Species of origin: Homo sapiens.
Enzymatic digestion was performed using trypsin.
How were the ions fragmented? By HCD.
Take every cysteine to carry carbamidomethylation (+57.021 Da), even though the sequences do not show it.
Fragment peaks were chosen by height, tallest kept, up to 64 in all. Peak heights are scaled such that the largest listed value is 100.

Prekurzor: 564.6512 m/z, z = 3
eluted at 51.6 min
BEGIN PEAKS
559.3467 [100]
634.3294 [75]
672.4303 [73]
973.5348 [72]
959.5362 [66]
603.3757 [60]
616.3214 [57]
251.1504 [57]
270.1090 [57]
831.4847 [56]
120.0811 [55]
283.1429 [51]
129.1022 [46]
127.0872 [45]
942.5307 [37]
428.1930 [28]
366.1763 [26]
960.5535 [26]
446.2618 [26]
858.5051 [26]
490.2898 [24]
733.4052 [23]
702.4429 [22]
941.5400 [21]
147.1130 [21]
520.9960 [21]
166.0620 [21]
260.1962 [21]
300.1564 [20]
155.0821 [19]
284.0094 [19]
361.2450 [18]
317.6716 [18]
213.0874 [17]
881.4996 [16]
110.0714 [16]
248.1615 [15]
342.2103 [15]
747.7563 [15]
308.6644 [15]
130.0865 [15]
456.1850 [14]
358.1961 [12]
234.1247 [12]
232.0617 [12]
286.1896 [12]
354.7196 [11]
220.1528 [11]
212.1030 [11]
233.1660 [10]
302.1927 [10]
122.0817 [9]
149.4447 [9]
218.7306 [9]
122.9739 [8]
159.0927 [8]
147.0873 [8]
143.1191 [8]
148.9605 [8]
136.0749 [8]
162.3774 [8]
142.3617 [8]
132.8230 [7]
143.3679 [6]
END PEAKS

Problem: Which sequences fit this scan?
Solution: IHPGQTVQEVLELTK, secure, 99%

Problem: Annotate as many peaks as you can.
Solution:
y1 147.1130
y2 248.1615
y3 361.2450
y4 490.2898
y5 603.3757
y5 2+ 302.1927
y6 702.4429
y7 831.4847
y8 959.5362
b2 251.1504
b6 634.3294
b6 2+ 317.6716
b7 733.4052
y1-H2O 129.1022
y1-NH3 130.0865
y8-H2O 941.5400
y8-NH3 942.5307
b6-H2O 616.3214
b6-H2O 2+ 308.6644
b7-H2O 2+ 358.1961
internal PGQ 283.1429
H immonium 110.0714

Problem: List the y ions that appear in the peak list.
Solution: y1, y2, y3, y4, y5, y6, y7 and y8.

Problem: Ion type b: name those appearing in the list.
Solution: b2, b6 and b7.